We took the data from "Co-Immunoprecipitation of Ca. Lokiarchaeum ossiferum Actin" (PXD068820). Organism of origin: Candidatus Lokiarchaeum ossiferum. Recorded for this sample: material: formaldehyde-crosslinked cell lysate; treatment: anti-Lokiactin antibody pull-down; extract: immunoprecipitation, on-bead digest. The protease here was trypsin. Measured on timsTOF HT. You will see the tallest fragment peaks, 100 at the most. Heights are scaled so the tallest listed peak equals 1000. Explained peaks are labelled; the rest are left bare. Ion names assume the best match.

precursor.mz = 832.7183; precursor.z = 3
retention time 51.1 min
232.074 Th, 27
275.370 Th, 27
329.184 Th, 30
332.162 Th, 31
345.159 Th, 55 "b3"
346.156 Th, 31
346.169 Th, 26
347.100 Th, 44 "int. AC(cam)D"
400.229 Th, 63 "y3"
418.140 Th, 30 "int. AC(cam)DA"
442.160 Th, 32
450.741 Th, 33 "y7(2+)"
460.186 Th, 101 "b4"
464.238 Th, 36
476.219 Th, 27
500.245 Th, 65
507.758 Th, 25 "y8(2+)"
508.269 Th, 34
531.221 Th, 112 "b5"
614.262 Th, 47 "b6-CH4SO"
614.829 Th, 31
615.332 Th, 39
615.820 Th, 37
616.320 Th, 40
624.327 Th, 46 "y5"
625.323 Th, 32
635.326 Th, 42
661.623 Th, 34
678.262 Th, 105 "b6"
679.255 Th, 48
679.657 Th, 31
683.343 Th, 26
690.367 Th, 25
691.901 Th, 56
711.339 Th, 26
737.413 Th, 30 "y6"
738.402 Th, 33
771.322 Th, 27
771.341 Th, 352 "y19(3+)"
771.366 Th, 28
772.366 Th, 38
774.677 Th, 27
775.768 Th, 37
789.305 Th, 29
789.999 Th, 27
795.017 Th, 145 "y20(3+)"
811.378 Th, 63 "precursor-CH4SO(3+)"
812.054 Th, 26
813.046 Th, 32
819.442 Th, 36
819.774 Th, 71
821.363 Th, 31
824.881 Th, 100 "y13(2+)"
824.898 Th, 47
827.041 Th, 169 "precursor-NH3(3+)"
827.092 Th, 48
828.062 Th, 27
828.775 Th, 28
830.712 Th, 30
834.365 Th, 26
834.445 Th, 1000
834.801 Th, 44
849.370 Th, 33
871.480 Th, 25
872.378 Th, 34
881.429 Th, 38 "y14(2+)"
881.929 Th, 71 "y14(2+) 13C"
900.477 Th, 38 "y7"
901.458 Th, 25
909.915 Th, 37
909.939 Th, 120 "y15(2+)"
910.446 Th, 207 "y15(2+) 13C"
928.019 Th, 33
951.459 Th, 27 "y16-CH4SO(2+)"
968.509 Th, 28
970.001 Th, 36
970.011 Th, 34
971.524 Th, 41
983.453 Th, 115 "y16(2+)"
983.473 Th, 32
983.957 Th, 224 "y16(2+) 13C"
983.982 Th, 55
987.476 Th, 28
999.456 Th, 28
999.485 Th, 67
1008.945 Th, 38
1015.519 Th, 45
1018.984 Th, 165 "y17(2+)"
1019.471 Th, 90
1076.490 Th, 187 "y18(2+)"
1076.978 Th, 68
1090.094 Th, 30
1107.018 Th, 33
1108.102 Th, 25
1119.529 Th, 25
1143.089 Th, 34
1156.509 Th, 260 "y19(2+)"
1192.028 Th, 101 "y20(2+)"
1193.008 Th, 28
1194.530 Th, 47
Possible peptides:
1) IAC(cam)DAM(ox)GINEDIYNYLSHPQR (prob. 0.99)
Molecular formula: C106H162N30O36S2
Calculated monoisotopic mass: 2495.1209 Da
Precursor mass error: +4.9 ppm
Share of listed intensity explained: 47%
Cleavages seen: 13 of 20
Residues whose order the peaks leave open: N9-Y13, S17-H18, P19-R21